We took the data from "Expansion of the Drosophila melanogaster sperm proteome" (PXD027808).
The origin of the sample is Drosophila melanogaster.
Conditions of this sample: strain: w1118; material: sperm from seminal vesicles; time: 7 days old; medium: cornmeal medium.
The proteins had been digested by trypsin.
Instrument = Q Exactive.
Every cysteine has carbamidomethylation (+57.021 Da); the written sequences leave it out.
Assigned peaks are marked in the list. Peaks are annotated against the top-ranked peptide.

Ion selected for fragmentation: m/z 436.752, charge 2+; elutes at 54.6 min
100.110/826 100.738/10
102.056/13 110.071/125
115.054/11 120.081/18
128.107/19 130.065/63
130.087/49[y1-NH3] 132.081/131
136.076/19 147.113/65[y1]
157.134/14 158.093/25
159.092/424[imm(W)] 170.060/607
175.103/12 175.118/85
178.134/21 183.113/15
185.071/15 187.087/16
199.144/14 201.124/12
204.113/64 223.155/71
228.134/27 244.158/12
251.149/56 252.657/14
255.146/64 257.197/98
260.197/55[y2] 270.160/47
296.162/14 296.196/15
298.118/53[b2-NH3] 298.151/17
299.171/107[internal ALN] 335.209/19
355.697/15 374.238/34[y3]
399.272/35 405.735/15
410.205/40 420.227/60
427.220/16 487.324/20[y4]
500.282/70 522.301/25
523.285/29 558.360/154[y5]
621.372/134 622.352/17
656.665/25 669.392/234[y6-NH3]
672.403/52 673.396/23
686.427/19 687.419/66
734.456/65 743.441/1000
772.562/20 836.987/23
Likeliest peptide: WQALNIK (99%)
Molecular formula: C41H65N11O10
Monoisotopic mass: 871.4916 Da
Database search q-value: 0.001
Residues the ladder does not order: W1-Q2